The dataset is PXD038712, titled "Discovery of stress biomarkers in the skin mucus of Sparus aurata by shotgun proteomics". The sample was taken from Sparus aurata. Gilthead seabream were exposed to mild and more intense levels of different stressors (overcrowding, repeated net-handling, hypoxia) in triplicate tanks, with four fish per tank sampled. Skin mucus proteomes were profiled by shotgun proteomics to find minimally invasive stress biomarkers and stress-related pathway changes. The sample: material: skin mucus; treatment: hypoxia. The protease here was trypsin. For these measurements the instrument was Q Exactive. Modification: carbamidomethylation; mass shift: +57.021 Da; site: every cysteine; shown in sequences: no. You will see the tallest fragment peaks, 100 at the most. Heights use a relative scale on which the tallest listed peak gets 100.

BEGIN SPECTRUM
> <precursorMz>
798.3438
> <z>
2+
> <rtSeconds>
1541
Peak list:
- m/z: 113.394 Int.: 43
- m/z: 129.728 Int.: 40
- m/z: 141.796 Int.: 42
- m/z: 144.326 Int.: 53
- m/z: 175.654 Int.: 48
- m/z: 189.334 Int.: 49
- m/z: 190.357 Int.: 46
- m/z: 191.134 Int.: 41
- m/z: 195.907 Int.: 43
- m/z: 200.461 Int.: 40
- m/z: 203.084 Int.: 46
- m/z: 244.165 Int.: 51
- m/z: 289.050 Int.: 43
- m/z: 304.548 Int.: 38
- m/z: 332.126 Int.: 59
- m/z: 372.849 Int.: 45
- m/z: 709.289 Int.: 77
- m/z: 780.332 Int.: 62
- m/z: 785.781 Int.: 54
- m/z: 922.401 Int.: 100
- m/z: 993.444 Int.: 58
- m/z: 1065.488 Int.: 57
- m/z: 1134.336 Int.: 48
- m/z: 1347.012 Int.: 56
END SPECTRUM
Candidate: MAEEAAAAAASCSNNK
Chance of being right: 90%
Also possible: nothing close
PTMs: only the fixed ones | Matched intensity: 32% | From protein: Cullin-4B (CUL4B, A0A671WYG6) | Position in protein: 168-183 | Species: Sparus aurata
Fragment matches: b2 = 203.084 | b3 = 332.126 | y6 = 709.289 | y7 = 780.332 | y9 = 922.401 | y10 = 993.444